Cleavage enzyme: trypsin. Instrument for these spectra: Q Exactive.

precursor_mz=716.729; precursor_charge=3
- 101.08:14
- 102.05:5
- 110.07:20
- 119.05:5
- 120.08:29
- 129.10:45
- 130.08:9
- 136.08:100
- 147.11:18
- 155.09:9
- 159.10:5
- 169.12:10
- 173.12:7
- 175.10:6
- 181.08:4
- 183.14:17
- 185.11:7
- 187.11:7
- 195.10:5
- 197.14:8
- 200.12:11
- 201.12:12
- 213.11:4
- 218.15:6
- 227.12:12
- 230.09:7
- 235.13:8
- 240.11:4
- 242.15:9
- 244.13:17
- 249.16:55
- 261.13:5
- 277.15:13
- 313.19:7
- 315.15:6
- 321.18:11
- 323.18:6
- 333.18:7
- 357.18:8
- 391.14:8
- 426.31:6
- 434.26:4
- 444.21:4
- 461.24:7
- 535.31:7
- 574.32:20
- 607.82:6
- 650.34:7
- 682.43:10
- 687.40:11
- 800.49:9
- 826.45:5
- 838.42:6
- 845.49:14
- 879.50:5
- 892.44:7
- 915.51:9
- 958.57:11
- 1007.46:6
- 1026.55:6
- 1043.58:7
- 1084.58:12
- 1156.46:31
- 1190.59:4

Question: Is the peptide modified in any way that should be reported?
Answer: Yes, the peptide bears oxidation on M9.

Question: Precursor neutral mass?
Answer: Taking the proton mass 1.00728 off the m/z and then multiplying by 3 gives 2147.165 Da.

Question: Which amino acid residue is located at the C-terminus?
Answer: Lysine, symbol K.

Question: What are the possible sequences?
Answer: KALIQQYIM[Oxidation]QDLILQDAK (85%); or KALLQQYIM[Oxidation]QDLILQDAK (10%)
Leucine and isoleucine cannot be told apart here.

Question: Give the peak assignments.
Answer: 136.08 (imm Y); 333.18 (y(3)); 357.18 (int QDL); 426.31 (b(4)); 444.21 (y(4)-NH3); 461.24 (y(4)); 574.32 (y(5)); 687.40 (y(6)); 800.49 (y(7)); 845.49 (b(7)); 915.51 (y(8)); 958.57 (b(8)); 1026.55 (y(9)-NH3); 1043.58 (y(9))
Apparently also in the isolation window: YIC[Methylthio]DNQDTISSK, charge 2, m/z 716.81; its peaks: 277.15 (b(2)); 321.18 (y(3)); 434.26 (y(4)); 535.31 (y(5)); 650.34 (y(6)); 892.44 (y(8)); 1007.46 (y(9)); 1156.46 (y(10))